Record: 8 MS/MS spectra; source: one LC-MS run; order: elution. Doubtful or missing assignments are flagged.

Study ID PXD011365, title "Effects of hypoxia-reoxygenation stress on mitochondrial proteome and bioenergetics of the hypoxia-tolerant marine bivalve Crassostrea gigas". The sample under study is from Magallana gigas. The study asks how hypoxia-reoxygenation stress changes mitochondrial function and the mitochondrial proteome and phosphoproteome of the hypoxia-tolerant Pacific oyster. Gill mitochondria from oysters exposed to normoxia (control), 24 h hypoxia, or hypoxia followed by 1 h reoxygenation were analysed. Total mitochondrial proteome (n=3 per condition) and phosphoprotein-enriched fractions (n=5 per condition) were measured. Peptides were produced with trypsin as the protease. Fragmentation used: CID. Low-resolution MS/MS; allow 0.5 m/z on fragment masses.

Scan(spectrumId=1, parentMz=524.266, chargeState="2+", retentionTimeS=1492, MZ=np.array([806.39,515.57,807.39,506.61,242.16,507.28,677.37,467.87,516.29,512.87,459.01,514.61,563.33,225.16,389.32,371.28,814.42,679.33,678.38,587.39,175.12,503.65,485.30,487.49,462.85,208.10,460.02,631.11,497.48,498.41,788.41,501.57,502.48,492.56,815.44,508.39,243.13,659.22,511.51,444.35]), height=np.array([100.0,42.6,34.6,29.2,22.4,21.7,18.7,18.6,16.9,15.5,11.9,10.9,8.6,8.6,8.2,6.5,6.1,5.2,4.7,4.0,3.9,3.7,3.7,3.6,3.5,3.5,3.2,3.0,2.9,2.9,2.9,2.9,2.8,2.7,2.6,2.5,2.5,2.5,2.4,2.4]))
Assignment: LQENC[Propionamide]TIR (75%)
Identified fragments:
y1	175.12
b2-NH3	225.16
b2	242.16
y3	389.32
y7^2	467.87
b4	485.30
parent-H2O^2	515.57
y4	563.33
b5	659.22
y5	677.37
y5 isotope	678.38
y6-H2O	788.41
y6	806.39
y6 isotope	807.39

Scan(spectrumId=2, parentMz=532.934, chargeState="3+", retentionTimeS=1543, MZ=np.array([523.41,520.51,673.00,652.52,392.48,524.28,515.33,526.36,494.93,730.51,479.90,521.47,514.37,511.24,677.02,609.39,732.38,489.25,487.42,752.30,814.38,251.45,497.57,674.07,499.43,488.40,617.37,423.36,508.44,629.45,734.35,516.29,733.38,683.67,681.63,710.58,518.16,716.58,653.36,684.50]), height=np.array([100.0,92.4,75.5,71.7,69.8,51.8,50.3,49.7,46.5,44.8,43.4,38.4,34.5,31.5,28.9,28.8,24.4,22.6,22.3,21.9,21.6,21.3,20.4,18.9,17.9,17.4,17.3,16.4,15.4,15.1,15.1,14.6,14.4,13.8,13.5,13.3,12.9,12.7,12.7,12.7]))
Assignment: HPAETSELDNN[Deamidated]KLK (50%) / HPAETSELDN[Deamidated]NKLK (40%)
Positional isomers that this scan does not fully resolve.
Identified fragments (first sequence):
y7^2	423.36
b5-H2O	518.16
y5	617.37
y13^2	730.51
y6	732.38
y6 isotope	733.38
b7-H2O	734.35
b7	752.30

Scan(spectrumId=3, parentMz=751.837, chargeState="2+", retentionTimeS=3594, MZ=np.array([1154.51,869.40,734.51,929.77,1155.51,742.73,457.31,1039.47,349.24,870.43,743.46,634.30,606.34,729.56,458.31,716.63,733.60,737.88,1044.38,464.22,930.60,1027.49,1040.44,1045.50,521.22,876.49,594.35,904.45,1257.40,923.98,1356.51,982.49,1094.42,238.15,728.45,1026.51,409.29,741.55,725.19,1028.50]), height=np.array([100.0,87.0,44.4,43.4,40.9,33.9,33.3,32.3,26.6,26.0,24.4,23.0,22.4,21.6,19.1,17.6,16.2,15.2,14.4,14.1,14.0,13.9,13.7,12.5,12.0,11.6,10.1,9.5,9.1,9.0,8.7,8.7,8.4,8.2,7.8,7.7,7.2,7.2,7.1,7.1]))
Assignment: [Carbamidomethyl]-YQDGIDC[Carbamidomethyl]GGAYVK (40%)
Identified fragments:
b2	349.24
y3	409.29
b3	464.22
b4	521.22
y6	594.35
a5	606.34
b5	634.30
parent-H2O^2	742.73
y8	869.40
y8 isotope	870.43
y9	982.49
y10	1039.47
y10 isotope	1040.44
b10	1094.42
y11	1154.51
y11 isotope	1155.51
b11	1257.40
b12	1356.51

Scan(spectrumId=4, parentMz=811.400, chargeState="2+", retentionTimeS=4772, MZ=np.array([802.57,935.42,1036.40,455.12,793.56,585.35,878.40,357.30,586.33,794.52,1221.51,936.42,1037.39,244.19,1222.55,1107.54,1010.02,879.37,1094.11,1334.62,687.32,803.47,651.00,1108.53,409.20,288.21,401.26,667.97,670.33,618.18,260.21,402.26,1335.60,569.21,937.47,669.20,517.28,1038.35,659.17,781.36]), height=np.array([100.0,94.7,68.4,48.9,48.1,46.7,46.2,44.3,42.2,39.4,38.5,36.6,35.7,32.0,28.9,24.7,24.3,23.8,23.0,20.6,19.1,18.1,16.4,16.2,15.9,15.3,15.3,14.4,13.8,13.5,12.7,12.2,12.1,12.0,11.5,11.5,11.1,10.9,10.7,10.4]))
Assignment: C[Propionamide]IINATGPYTDNIR (75%)
Identified fragments:
a2	260.21
y2 or b2	288.21
b3	401.26
y3	402.26
y4	517.28
b5-NH3	569.21
y5	618.18
y12^2	667.97
b6-NH3	670.33
b6	687.32
y6	781.36
parent-H2O^2	802.57
y7	878.40
y7 isotope	879.37
y8	935.42
y8 isotope	936.42
y9	1036.40
y9 isotope	1037.39
y10	1107.54
y10 isotope	1108.53
y11	1221.51
y11 isotope	1222.55
y12 or b12	1334.62

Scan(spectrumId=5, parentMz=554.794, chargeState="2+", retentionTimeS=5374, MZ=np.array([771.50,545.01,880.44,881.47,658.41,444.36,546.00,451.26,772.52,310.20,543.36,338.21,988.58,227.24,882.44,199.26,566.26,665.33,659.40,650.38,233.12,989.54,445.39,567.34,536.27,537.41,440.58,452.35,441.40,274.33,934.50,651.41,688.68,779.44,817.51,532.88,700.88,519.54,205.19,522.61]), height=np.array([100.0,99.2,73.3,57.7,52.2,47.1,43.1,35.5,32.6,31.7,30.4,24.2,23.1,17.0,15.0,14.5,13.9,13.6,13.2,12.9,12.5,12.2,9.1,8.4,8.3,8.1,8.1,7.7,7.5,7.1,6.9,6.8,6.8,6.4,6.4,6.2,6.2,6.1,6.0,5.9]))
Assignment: C[Propionamide]YLDVGLVR (70%)
Identified fragments:
y2	274.33
a2	310.20
b2	338.21
y4	444.36
y4 isotope	445.39
b3	451.26
b3 isotope	452.35
y5	543.36
b4	566.26
y6	658.41
y6 isotope	659.40
b5	665.33
y7	771.50
y7 isotope	772.52
b7-H2O	817.51

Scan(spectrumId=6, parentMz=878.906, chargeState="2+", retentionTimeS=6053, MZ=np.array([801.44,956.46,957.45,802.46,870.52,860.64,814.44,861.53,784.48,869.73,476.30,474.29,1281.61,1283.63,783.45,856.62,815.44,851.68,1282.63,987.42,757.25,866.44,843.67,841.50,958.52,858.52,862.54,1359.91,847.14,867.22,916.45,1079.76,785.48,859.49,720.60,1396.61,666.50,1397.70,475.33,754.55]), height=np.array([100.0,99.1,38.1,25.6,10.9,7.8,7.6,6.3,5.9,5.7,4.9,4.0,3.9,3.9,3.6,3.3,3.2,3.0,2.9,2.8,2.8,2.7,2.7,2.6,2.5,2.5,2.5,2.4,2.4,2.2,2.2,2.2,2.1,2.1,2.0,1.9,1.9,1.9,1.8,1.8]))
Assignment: [Carbamidomethyl]-FRDFFADPTENANR (70%)
Identified fragments:
y4	474.29
b3	476.30
y7-H2O	783.45
y7-NH3	784.48
y7-NH3 isotope	785.48
y7	801.44
y7 isotope	802.46
b6	841.50
y8	916.45
b7	956.46
b7 isotope	957.45
y9	987.42
y11	1281.61
y11 isotope	1282.63
b10	1283.63
y12	1396.61
b11	1397.70

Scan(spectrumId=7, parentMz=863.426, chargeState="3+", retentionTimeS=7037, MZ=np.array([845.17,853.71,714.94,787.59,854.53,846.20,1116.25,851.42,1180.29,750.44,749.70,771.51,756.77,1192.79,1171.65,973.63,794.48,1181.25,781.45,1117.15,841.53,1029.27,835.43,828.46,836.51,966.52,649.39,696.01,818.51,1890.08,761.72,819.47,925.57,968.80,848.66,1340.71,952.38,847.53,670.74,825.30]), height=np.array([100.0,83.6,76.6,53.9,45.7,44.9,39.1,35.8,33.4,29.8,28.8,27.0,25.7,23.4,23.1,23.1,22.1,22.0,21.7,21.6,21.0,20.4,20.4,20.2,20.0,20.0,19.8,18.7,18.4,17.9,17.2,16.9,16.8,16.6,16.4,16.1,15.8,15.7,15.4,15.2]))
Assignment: NLQGEM[Oxidation]SYEKPTILLC[Carbamidomethyl]DNLFGK via the M+2 peak (90%)
Modifications: oxidation on M6 and carbamidomethylation on C16 | Chemical formula: C113H180N28O37S2 | Calculated mass: 2585.2506 Da | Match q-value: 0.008 | Protein match: DZIP3-like HEPN domain-containing protein (A0A8W8JSV1) | Order not fixed by the main ion series: N1-L2, G4-K10, P11-T12, C16-K22
Identified fragments:
y12^2	696.01
y7-H2O	835.43
y7	853.71
y7 isotope	854.53
y8	966.52
y19^2	1116.25
y20^2	1180.29
y10	1192.79

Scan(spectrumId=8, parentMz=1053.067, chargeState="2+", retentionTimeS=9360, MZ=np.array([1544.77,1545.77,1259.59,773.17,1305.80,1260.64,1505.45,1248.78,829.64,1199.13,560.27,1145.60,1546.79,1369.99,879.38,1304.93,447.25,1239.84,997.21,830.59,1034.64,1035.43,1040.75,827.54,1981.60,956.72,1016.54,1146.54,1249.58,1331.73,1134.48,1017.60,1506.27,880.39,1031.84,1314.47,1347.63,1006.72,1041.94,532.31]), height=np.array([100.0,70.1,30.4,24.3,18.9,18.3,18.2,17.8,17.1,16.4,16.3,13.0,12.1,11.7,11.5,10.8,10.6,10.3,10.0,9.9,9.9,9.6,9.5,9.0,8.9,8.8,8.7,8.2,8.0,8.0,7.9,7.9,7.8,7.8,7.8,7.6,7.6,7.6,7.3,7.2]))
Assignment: VAIYLPTSPVAIASMLAC[Carbamidomethyl]AR via the M+1 peak (80%)
Identified fragments:
b4	447.25
b5	560.27
y15^2	773.17
b8-H2O	827.54
y16^2	829.64
y8	879.38
y8 isotope	880.39
y11-NH3	1145.60
y11-NH3 isotope	1146.54
y12	1259.59
y12 isotope	1260.64
y15	1544.77
y15 isotope	1545.77